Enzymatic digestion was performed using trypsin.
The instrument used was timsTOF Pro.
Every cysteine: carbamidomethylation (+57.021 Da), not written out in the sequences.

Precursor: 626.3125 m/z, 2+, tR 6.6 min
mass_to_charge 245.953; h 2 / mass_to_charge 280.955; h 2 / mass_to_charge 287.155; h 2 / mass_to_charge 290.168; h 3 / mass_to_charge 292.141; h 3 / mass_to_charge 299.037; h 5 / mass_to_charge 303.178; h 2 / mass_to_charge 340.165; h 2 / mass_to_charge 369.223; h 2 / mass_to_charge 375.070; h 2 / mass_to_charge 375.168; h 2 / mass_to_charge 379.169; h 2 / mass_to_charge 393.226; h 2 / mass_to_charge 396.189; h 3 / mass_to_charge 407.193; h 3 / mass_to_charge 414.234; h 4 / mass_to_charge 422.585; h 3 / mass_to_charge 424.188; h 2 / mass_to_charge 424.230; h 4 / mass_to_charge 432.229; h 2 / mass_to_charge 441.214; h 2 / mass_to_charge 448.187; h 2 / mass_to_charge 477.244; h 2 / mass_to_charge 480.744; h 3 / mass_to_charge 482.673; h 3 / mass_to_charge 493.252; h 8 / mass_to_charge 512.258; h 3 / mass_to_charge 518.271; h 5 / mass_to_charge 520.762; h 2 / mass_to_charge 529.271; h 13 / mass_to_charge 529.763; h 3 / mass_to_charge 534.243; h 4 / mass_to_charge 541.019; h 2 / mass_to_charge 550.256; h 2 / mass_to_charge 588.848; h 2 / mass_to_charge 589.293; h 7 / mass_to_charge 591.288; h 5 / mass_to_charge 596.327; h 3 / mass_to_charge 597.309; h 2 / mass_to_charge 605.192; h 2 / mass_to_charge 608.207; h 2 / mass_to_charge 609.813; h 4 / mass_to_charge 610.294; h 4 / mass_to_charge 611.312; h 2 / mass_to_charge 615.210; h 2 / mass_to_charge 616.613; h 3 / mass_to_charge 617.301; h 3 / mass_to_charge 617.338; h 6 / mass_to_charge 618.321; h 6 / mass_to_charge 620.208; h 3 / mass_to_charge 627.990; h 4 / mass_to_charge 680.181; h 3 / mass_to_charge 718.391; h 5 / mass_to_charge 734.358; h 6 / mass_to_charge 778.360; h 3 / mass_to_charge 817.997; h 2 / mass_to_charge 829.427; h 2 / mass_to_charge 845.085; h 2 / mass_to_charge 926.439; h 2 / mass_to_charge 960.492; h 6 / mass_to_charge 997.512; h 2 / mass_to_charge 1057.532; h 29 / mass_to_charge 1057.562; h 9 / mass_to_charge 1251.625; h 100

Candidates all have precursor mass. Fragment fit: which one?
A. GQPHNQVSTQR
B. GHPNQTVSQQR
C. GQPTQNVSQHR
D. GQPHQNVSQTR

Candidate B.

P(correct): 99%
Peak annotations: precursor = 1251.625; y9 = 1057.532; y9(2+) = 529.271; y10-17(2+) = 589.293; y5 = 617.338; y8 = 960.492; b7 = 734.358; y4 = 518.271; y6 = 718.391; b5 = 534.243; y8(2+) = 480.744; precursor-18(2+) = 617.301; b3 = 292.141; y9-17(2+) = 520.762; int(PNQ) = 340.165; y7-17 = 829.427; y2 = 303.178